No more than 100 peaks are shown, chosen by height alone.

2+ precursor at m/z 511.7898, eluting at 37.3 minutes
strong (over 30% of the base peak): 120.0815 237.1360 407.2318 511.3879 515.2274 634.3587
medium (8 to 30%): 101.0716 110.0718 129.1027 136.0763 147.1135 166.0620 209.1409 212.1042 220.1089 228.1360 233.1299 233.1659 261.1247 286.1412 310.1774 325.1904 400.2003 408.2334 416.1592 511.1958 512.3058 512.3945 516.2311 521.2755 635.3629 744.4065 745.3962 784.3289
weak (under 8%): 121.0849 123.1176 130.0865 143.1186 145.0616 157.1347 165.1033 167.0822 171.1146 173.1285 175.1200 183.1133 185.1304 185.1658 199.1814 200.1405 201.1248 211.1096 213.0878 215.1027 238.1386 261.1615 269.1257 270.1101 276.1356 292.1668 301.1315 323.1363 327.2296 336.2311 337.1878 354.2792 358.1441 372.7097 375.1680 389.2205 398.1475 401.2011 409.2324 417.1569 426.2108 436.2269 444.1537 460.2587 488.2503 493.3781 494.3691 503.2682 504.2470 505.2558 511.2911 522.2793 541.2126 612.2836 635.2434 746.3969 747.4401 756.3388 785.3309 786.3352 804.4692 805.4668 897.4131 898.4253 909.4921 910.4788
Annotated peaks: 634.3587 -> y5; 120.0815 -> F immonium; 147.1135 -> y1; 745.3962 -> y6-17; 635.3629 -> y5 13C; 233.1659 -> a2; 310.1774 -> y2; 129.1027 -> y1-18; 101.0716 -> Q immonium; 136.0763 -> Y immonium; 325.1904 -> internal-PNL; 130.0865 -> y1-17; 261.1615 -> b2; 746.3969 -> y6-17 13C; 909.4921 -> y7; 488.2503 -> internal-PNLY; 292.1668 -> y2-18; 121.0849 -> F immonium 13C; 389.2205 -> b3
Shortlist:
1. IFQPNLYK (prob. 0.99)
Molecular formula: C50H75N11O12 | Calculated mass: 1021.5597 Da | Error: +5.3 ppm | Bonds covered: 5 of 7 | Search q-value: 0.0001 | Protein: Cytochrome B pre-mRNA-processing protein 2 (CBP2, P03874) | Location: 456-463 | Observed mass: 1021.565 Da

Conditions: Source organism: Saccharomyces cerevisiae. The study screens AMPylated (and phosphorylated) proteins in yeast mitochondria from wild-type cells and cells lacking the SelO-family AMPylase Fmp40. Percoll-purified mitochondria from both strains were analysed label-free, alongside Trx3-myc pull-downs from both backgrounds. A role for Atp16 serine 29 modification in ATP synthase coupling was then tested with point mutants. Sample conditions: material: mitochondria; genotype: fmp40 deletion; method: Orbitrap Exploris 480, DDA positive mode. The sample was digested using trypsin. Peptides were fragmented with HCD.